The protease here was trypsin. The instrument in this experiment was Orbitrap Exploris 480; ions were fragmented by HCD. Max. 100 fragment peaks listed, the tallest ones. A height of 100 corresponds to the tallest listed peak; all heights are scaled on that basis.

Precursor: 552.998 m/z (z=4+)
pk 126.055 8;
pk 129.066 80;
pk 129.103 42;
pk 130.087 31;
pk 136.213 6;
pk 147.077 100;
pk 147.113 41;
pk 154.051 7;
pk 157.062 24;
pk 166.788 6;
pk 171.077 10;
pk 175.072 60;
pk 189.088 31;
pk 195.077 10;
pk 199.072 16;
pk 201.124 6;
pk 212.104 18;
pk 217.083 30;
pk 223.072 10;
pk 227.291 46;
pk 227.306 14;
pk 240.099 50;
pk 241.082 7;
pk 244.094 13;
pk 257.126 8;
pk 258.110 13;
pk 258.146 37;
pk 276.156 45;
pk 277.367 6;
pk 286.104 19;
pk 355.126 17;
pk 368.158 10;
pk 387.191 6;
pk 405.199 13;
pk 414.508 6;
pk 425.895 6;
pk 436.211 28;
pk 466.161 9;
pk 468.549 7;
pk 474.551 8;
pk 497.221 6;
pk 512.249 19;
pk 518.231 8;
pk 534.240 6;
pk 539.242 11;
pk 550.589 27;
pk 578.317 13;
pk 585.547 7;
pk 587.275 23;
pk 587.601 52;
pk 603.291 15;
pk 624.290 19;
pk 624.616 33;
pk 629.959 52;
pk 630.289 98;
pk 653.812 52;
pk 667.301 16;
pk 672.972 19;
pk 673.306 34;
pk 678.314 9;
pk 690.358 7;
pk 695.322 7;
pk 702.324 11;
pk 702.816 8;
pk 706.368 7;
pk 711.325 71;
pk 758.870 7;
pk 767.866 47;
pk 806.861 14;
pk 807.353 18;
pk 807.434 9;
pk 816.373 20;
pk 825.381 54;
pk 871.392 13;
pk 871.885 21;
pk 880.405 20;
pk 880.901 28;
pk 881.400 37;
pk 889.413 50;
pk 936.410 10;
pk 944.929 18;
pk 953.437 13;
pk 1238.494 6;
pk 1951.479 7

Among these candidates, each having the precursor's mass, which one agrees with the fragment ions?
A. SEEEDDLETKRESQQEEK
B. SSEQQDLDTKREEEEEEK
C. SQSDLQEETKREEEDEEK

B, sequence SSEQQDLDTKREEEEEEK. Count of matched b and y ions: 4 for A, 17 for B and 5 for C.

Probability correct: 99%
Fragment ions:
129.103: y1-H2O
130.087: y1-NH3
147.077: a2
147.113: y1
157.062: b2-H2O
175.072: b2
189.088: internal SE-CO
199.072: internal SE-H2O
217.083: internal SE
240.099: internal EQ-H2O
244.094: internal QD
257.126: internal QQ
258.110: internal EQ
258.146: y2-H2O
276.156: y2
286.104: b3-H2O
387.191: y3-H2O
405.199: y3
436.211: y10+++
474.551: y11+++
512.249: y12+++
534.240: y4
539.242: y8++
550.589: y13+++
603.291: y9++
653.812: y10++
702.324: y11-H2O++
702.816: y11-NH3++
711.325: y11++
758.870: y12-H2O++
767.866: y12++
816.373: y13-H2O++
825.381: y13++
880.405: y14-H2O++
880.901: y14-NH3++
881.400: y14-NH3++ M+1
889.413: y14++
944.929: y15-NH3++
953.437: y15++